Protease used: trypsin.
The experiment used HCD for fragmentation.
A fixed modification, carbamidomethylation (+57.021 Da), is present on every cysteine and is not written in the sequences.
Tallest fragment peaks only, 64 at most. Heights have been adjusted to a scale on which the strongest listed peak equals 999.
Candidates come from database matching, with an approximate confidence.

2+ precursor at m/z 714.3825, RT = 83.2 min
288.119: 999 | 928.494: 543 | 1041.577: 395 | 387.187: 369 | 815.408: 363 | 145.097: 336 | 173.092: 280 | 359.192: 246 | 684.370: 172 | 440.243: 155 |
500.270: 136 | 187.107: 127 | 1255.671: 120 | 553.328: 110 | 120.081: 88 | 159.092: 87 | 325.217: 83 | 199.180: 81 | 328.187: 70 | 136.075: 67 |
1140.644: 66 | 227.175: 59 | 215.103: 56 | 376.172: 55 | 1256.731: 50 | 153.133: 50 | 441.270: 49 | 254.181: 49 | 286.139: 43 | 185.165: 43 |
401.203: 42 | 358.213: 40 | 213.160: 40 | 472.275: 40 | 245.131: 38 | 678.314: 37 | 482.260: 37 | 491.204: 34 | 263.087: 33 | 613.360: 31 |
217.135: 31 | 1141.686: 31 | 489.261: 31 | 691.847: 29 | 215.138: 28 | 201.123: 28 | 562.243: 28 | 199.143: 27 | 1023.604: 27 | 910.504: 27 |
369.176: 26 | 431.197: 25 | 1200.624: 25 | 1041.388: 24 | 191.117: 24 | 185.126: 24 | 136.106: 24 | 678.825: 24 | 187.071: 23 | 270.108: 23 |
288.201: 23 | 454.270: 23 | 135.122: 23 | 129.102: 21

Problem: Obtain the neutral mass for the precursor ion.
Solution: 1426.750 Da, obtained as 2 × (m/z − 1.00728).

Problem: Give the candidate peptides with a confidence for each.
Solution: TADVIIMMLDATK[Label:13C(6)]
P(correct): 0.99

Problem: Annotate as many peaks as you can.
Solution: y1-H2O = 135.122, y1-NH3 = 136.106, a2 = 145.097, y1 = 153.133, b2 = 173.092, internal VI-CO = 185.165, internal AD = 187.071, internal DV-CO = 187.107, internal II-CO = 199.180, internal VI = 213.160, internal DV = 215.103, internal IM-CO = 217.135, internal II = 227.175, internal IM = 245.131, y2 = 254.181, internal MM = 263.087, b3-H2O = 270.108, internal ADV = 286.139, b3 = 288.119, y3 = 325.217, internal DVI = 328.187, internal IIM = 358.213, a4 = 359.192, b4-H2O = 369.176, internal IMM = 376.172, b4 = 387.187, internal LDAT = 401.203, internal MLDA = 431.197, y4 = 440.243, internal DVII = 441.270, a5 = 472.275, b5-H2O = 482.260, internal IIMM = 489.261, internal MMLD = 491.204, b5 = 500.270, y5 = 553.328, b6 = 613.360, y6 = 684.370, y7 = 815.408, y8 = 928.494, y9 = 1041.577, y10 = 1140.644, y11 = 1255.671

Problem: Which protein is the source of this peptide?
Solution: Developmentally-regulated GTP-binding protein 2 (DRG2, P55039), residues 139 to 151.

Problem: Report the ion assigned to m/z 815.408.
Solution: The m/z 815.408 peak is y7, meaning the last 7 residues (MMLDATK), charge 1+.